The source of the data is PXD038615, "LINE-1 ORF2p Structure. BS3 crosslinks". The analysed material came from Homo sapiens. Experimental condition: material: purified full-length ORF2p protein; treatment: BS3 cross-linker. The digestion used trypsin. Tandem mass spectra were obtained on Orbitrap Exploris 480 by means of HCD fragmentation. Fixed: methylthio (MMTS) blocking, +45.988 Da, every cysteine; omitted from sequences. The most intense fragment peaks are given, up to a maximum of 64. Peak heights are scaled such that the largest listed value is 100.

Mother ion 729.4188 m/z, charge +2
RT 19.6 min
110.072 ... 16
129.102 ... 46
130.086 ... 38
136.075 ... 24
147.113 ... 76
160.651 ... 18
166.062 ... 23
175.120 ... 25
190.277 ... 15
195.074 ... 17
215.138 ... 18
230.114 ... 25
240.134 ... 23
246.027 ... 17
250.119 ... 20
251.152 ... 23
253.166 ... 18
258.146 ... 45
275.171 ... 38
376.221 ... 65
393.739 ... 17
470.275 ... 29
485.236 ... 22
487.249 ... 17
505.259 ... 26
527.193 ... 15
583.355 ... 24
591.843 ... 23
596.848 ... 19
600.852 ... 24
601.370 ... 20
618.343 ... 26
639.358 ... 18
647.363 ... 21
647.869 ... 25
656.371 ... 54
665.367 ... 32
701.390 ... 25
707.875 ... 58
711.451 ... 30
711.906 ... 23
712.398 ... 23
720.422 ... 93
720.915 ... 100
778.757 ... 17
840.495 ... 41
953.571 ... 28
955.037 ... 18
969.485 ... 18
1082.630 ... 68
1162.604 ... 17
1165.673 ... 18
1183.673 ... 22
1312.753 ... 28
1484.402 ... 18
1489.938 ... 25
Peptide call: IRAELKEIETQK
P(correct): 99%
Modified residues: none; Calculated monoisotopic mass: 1456.8249 Da; Intensity explained: 58%; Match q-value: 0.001; Organism: Homo sapiens; Order not shown by the fragments: I1-E4
Fragment matches:
110.072 ... 16 = unknown
129.102 ... 46 = y1-H2O
130.086 ... 38 = y1-NH3
136.075 ... 24 = unknown
147.113 ... 76 = y1
160.651 ... 18 = unknown
166.062 ... 23 = unknown
175.120 ... 25 = unknown
190.277 ... 15 = unknown
195.074 ... 17 = unknown
215.138 ... 18 = unknown
230.114 ... 25 = TQ internal
240.134 ... 23 = unknown
246.027 ... 17 = unknown
250.119 ... 20 = unknown
251.152 ... 23 = unknown
253.166 ... 18 = b2-NH3
258.146 ... 45 = y2-NH3
275.171 ... 38 = y2
376.221 ... 65 = y3
393.739 ... 17 = unknown
470.275 ... 29 = b4
485.236 ... 22 = unknown
487.249 ... 17 = y4-H2O
505.259 ... 26 = y4
527.193 ... 15 = unknown
583.355 ... 24 = b5
591.843 ... 23 = unknown
596.848 ... 19 = unknown
600.852 ... 24 = unknown
601.370 ... 20 = unknown
618.343 ... 26 = y5
639.358 ... 18 = unknown
647.363 ... 21 = b11-H2O(2+)
647.869 ... 25 = b11-H2O(2+) 13C
656.371 ... 54 = b11(2+)
665.367 ... 32 = unknown
701.390 ... 25 = unknown
707.875 ... 58 = unknown
711.451 ... 30 = b6
711.906 ... 23 = unknown
712.398 ... 23 = unknown
720.422 ... 93 = precursor-H2O(2+)
720.915 ... 100 = precursor-NH3(2+)
778.757 ... 17 = unknown
840.495 ... 41 = b7
953.571 ... 28 = b8
955.037 ... 18 = unknown
969.485 ... 18 = unknown
1082.630 ... 68 = b9
1162.604 ... 17 = unknown
1165.673 ... 18 = b10-H2O
1183.673 ... 22 = b10
1312.753 ... 28 = unknown
1484.402 ... 18 = unknown
1489.938 ... 25 = unknown